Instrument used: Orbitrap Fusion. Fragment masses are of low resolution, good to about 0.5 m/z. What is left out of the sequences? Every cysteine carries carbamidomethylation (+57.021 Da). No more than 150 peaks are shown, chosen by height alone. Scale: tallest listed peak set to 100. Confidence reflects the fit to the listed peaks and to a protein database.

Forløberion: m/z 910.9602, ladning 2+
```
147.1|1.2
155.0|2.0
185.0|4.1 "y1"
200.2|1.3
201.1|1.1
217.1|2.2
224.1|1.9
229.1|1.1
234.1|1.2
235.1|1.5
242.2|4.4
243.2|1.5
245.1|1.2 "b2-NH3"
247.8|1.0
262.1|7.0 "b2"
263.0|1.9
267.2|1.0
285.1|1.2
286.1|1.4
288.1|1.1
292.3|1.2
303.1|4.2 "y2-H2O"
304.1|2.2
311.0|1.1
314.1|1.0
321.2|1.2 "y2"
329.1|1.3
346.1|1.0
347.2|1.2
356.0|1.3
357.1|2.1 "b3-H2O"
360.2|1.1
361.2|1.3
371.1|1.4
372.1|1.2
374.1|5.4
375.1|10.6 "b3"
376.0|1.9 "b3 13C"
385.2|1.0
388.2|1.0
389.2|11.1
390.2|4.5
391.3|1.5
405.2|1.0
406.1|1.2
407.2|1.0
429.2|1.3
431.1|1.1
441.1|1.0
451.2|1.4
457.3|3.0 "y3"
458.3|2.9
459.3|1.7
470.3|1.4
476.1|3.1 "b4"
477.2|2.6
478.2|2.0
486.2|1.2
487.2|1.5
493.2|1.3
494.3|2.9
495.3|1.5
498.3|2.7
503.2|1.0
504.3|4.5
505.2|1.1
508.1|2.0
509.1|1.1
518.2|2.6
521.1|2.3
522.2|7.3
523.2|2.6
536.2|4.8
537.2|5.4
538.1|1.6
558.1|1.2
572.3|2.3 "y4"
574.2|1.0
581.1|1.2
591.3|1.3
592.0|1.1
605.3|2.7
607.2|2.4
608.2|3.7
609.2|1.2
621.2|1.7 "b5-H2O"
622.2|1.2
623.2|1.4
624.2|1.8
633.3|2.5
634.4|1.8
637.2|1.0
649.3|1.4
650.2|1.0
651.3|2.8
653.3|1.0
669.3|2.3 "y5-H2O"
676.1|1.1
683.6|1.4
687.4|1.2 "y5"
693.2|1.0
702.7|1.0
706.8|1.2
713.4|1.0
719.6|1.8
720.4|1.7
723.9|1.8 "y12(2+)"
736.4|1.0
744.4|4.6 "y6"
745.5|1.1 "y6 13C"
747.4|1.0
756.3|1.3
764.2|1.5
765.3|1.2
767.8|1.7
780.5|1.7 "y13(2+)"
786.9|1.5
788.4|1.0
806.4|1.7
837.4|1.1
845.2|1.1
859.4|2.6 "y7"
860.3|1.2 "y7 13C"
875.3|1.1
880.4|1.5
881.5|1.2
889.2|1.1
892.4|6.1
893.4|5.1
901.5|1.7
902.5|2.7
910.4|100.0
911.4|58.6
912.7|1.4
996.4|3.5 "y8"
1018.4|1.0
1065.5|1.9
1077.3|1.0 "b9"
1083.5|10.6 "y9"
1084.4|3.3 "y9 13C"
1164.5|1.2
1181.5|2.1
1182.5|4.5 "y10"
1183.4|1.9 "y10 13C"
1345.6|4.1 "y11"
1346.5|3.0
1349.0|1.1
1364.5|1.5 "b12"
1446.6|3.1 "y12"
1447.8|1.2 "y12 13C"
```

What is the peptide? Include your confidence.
{"FNLTYVSHDGDDK[+8.0142]K[+8.0142]R[+10.0083]": 0.99}

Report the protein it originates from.
Threonine--tRNA ligase 1, cytoplasmic (TARS1, P26639), residues 571 to 585.

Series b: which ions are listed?
b2, b3, b4, b9 and b12.

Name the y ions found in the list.
y1, y2, y3, y4, y5, y6, y7, y8, y9, y10, y11, y12 and y13.